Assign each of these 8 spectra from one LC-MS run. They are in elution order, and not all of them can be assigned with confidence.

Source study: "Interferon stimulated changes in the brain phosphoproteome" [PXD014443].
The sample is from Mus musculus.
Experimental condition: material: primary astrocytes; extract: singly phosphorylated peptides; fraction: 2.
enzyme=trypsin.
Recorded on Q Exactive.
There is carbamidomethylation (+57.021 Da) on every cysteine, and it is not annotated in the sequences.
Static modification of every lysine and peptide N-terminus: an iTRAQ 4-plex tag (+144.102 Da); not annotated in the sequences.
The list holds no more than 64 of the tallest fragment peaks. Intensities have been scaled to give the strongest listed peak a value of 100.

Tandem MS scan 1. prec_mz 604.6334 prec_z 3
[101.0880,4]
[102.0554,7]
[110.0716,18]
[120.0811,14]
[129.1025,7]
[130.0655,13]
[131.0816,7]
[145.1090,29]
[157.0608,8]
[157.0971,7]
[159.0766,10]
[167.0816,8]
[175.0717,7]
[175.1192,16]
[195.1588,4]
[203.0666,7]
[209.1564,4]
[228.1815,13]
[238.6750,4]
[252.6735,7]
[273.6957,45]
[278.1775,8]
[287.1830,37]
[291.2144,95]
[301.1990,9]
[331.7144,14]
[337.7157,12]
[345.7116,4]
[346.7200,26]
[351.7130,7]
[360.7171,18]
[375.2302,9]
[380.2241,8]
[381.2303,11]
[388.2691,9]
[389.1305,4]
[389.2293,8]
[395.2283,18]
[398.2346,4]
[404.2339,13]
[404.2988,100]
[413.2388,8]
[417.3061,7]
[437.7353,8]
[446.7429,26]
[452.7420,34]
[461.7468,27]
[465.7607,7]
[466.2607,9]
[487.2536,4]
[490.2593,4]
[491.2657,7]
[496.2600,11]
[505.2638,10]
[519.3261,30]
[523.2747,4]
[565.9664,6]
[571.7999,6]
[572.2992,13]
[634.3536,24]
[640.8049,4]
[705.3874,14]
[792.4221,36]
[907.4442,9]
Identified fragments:
y1 291.2144
y2 404.2988
y3 519.3261
y4 634.3536
y5 705.3874
y6 792.4221
b1 417.3061
b1²⁺ 209.1564
b2²⁺ 252.6735
b3-H3PO4²⁺ 287.1830
b4-H3PO4²⁺ 360.7171
b5-H3PO4²⁺ 404.2339
internal-SA-CO 131.0816
internal-SA 159.0766
internal-SADD 389.1305
immonium F 120.0811
intact tag 145.1090
Interpretation: KSS[+79.9663]FSNSADDIK isolated at M+1, probability 0.90
Mods: phosphorylation on S3; Bond coverage: 8 of 11

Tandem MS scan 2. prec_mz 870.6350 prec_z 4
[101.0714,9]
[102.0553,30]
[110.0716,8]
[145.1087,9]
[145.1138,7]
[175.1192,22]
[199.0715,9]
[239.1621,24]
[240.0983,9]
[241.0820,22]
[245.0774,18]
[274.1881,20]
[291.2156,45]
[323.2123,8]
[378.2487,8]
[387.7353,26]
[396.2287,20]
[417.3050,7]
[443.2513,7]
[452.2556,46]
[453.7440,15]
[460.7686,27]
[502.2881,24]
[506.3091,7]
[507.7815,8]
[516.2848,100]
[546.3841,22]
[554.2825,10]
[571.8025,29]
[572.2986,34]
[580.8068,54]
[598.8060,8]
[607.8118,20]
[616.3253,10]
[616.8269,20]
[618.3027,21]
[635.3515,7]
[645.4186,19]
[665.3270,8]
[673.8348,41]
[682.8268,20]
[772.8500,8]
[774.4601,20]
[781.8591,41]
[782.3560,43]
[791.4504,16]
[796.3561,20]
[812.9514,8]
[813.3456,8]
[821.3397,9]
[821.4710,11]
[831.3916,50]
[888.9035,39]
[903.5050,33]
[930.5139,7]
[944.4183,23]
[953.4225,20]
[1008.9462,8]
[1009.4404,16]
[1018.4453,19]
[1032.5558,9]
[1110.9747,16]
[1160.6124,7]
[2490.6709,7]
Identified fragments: no assignments
Interpretation: none found

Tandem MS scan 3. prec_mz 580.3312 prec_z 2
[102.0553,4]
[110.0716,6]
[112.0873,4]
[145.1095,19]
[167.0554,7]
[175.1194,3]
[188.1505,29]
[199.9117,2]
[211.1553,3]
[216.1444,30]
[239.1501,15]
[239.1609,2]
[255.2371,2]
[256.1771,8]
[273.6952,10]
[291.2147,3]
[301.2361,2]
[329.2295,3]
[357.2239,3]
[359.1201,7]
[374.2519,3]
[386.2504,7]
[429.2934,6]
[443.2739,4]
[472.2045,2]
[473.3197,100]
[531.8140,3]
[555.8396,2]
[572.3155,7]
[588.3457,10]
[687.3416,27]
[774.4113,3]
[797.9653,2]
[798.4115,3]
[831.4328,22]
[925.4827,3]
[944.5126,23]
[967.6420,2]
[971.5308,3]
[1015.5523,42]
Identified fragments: no assignments
Interpretation: no peptide assigned

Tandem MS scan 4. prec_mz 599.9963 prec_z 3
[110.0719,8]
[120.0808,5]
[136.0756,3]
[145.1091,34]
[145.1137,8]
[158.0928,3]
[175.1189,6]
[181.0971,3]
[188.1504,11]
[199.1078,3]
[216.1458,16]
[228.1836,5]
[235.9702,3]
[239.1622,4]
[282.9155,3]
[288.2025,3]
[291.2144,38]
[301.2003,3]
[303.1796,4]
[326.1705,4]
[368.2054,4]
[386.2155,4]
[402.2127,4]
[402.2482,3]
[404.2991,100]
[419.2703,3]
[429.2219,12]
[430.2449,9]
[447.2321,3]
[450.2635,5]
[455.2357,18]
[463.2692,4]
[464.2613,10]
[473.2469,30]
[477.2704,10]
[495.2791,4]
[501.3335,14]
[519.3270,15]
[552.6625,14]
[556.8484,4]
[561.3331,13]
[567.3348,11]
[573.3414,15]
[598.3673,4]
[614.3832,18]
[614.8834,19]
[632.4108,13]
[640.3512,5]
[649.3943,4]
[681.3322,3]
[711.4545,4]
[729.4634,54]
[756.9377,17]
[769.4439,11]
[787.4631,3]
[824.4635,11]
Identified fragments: no assignments
Interpretation: unknown

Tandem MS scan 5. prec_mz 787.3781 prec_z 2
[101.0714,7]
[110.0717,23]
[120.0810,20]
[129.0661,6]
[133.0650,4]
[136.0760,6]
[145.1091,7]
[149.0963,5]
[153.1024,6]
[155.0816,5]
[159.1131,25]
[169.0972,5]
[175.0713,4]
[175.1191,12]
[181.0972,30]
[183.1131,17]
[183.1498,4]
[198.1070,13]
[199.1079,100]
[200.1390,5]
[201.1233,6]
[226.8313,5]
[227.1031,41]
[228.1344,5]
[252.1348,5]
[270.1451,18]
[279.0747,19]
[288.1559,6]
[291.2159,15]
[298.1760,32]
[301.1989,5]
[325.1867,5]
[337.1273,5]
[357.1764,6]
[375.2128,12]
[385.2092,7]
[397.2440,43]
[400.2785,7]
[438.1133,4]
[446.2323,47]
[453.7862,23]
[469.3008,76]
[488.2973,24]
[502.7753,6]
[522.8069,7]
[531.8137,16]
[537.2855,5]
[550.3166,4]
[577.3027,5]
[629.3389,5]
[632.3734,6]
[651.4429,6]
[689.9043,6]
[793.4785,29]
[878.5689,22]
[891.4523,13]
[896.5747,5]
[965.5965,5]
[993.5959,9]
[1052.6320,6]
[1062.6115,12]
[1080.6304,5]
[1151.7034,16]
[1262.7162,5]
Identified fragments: no assignments
Interpretation: unknown

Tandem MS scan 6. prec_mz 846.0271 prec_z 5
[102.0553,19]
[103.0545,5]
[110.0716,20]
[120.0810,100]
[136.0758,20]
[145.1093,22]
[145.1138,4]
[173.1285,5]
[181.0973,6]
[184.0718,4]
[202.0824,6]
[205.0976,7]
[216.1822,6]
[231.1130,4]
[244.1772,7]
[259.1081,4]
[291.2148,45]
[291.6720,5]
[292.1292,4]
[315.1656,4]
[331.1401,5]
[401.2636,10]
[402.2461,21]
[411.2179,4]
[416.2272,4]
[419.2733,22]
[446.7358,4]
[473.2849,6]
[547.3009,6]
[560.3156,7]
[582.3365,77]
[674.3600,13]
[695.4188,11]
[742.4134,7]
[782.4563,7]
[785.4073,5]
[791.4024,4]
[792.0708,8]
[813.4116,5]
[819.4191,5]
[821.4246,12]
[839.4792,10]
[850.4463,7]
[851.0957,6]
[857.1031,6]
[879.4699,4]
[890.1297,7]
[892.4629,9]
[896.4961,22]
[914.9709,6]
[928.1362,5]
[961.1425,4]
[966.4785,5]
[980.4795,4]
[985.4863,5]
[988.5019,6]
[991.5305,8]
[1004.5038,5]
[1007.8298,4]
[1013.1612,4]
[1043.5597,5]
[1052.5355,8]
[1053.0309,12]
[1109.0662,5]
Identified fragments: no assignments
Interpretation: no reliable match

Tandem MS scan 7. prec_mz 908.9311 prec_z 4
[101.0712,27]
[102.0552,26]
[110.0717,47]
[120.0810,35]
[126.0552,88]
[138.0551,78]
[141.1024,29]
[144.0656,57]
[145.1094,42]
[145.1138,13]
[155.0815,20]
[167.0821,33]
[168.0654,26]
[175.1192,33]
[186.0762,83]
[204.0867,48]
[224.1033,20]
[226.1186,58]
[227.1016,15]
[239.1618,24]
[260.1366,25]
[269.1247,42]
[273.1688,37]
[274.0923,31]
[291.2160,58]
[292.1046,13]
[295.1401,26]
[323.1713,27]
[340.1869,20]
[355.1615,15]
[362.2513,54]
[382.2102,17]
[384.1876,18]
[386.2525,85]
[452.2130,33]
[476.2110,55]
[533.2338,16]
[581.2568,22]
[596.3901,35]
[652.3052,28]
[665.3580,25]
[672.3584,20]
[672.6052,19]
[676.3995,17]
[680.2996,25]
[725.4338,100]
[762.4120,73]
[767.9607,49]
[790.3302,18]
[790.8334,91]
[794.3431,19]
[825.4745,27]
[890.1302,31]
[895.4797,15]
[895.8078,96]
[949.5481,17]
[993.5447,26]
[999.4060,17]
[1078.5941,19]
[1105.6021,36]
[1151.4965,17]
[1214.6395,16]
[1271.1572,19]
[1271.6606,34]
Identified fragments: no assignments
Interpretation: unassigned

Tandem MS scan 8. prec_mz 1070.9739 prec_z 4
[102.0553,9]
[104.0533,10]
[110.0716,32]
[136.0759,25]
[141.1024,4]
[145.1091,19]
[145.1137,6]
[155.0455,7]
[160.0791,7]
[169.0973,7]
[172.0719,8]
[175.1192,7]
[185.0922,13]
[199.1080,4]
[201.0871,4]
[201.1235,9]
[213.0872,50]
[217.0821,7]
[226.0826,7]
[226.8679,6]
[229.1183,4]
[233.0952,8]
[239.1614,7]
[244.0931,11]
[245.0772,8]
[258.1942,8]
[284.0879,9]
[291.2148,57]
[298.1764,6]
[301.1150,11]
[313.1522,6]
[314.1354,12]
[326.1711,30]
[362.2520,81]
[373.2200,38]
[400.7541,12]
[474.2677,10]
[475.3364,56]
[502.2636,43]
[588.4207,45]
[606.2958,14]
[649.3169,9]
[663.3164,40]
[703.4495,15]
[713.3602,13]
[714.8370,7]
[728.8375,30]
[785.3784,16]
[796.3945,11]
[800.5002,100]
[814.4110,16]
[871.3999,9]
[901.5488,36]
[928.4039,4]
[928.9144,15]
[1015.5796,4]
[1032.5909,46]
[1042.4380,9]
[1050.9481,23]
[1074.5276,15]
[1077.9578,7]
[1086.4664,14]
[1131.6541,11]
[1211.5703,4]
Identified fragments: no assignments
Interpretation: not identified